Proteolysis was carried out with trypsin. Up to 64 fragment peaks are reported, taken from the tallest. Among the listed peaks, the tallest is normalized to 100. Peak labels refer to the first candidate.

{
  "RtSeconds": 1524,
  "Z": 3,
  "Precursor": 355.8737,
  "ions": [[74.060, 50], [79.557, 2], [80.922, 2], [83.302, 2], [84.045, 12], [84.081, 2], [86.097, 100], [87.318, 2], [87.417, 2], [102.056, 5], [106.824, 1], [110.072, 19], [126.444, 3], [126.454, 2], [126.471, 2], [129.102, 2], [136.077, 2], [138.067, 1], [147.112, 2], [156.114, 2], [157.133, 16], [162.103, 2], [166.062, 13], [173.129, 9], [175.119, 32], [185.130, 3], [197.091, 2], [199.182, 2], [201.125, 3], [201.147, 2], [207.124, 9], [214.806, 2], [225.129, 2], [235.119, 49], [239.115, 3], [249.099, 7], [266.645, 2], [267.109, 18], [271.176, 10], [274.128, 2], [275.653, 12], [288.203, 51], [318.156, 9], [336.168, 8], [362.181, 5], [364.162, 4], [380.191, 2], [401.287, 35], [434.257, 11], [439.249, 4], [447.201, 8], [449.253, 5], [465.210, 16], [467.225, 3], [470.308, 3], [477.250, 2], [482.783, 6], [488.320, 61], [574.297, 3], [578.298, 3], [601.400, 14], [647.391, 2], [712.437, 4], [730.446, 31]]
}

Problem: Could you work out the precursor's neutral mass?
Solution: Neutral mass: 1064.599 Da; formula: (m/z − 1.00728) × 3.

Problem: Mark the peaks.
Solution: 175.119 [y1 +R]; 288.203 [y2 +I]; 401.287 [y3 +L]; 201.147 [y3²⁺]; 488.320 [y4 +S]; 601.400 [y5 +I]; 730.446 [y6 +E]; 434.257 [y7²⁺ +H]; 482.783 [y8²⁺ +P]; 336.168 [b3 +TPH]; 465.210 [b4 +E]; 578.298 [b5 +I]; 271.176 [y2-NH3]; 470.308 [y4-H2O]; 712.437 [y6-H2O]; 318.156 [b3-H2O]; 447.201 [b4-H2O]; 74.060 [a1]; 173.129 [internal IS-CO]; 201.125 [internal IS]; 207.124 [internal PH-CO]; 235.119 [internal PH]; 239.115 [internal HE-CO]; 249.099 [internal HE-H2O]; 267.109 [internal HE]; 362.181 [internal HEI-H2O]; 364.162 [internal PHE]; 380.191 [internal HEI]; 467.225 [internal HEIS]; 84.045 [Imm-E-H2O]; 86.097 [Imm-L/I]; 102.056 [Imm-E]; 110.072 [Imm-H]

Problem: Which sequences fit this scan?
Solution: TPHEISLIR - 0.99

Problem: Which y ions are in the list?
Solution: y1, y2, y3, y4, y5, y6, y7 and y8.